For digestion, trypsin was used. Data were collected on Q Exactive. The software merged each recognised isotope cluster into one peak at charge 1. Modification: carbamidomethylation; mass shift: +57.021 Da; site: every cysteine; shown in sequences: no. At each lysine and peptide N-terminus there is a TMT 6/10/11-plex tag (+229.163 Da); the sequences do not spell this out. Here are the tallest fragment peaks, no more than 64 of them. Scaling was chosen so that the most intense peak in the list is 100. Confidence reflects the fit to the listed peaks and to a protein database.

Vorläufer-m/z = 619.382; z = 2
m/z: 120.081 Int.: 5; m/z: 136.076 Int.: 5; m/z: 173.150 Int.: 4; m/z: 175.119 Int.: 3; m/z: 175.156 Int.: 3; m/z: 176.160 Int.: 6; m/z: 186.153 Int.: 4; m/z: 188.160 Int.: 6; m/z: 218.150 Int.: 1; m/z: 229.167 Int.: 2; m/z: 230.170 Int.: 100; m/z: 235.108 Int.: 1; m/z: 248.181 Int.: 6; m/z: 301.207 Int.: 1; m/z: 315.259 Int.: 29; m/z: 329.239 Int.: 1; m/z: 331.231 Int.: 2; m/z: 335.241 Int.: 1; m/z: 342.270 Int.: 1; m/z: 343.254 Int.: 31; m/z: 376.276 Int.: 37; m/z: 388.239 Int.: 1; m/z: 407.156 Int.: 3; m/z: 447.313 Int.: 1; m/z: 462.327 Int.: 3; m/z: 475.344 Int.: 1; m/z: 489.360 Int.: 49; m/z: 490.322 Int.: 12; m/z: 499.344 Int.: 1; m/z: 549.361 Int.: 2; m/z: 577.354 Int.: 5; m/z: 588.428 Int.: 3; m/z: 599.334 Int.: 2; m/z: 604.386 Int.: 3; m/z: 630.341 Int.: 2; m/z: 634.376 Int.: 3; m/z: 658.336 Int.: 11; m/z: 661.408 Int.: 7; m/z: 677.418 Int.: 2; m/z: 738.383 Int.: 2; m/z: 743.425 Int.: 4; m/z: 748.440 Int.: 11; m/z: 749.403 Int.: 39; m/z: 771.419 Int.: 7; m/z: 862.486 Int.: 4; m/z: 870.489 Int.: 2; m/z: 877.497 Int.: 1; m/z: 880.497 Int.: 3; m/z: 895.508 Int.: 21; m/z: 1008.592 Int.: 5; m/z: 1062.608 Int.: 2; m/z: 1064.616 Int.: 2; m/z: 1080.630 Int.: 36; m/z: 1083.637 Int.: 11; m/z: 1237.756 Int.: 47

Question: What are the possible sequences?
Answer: IFSGDIK
Estimated confidence: 0.99

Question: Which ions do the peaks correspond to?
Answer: 120.081 -> imm(F), 230.170 -> intact tag, 235.108 -> internal-FS, 315.259 -> a1, 343.254 -> b1, 376.276 -> y1, 407.156 -> internal-FSGD, 462.327 -> a2, 489.360 -> y2, 490.322 -> b2, 549.361 -> a3, 577.354 -> b3, 604.386 -> y3, 634.376 -> b4, 661.408 -> y4, 748.440 -> y5, 749.403 -> b5, 862.486 -> b6, 877.497 -> y6-H2O, 895.508 -> y6, 1237.756 -> precursor